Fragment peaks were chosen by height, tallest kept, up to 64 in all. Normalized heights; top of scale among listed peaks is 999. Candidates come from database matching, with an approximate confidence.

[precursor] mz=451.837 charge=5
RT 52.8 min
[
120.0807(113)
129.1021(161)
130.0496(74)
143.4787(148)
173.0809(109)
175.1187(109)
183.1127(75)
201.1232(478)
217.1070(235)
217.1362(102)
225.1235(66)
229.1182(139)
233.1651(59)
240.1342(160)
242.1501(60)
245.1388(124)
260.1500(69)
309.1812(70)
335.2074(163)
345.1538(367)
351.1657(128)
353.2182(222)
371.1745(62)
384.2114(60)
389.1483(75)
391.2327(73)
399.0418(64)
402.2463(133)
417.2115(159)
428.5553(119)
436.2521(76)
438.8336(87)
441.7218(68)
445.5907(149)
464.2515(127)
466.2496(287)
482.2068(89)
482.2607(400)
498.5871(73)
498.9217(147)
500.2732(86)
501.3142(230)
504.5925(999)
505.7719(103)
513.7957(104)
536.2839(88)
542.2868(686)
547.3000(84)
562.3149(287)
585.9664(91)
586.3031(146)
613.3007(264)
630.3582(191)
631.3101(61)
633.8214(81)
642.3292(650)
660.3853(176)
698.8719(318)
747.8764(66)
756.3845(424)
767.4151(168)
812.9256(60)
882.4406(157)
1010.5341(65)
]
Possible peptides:
1. EKIEMLDLC(cam)LKDHEVNIR, 0.99
Modified residues: carbamidomethylation on C9
Theoretical neutral mass: 2254.1450 Da
Matched intensity: 67%
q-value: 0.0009
Species: Caenorhabditis elegans
Precursor neutral mass: 2254.149 Da
Residues whose order the peaks leave open: E1-E4, N16-I17
Peak identities:
- y_1, 175.1187
- y_3, 402.2463
- y_4, 501.3142
- y_5, 630.3582
- y_6, 767.4151
- y_6^2+, 384.2114
- y_7, 882.4406
- y_7^2+, 441.7218
- y_8, 1010.5341
- y_8^2+, 505.7719
- y_9^2+, 562.3149
- y_10^2+, 642.3292
- y_10^3+, 428.5553
- y_11^2+, 698.8719
- y_11^3+, 466.2496
- y_12^2+, 756.3845
- y_12^3+, 504.5925
- y_13^2+, 812.9256
- y_13^3+, 542.2868
- y_14^3+, 585.9664
- b_4, 500.2732
- b_5, 631.3101
- y_10-NH3^2+, 633.8214
- y_12-NH3^2+, 747.8764
- b_2-H2O, 240.1342
- b_3-H2O, 353.2182
- b_4-H2O, 482.2607
- b_5-H2O, 613.3007
- internal LD-CO, 201.1232
- internal LD, 229.1182
- internal DLC(cam), 389.1483
- y_14^3+ M+1, 586.3031

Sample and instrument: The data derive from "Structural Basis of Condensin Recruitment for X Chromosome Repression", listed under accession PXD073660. The sample was taken from Caenorhabditis elegans. Sample details: treatment: BS3 cross-linking; dose: 0.5 mM BS3; extract: in-gel trypsin digest of cross-linked bands. Protease used: trypsin. These spectra were measured on Orbitrap Ascend.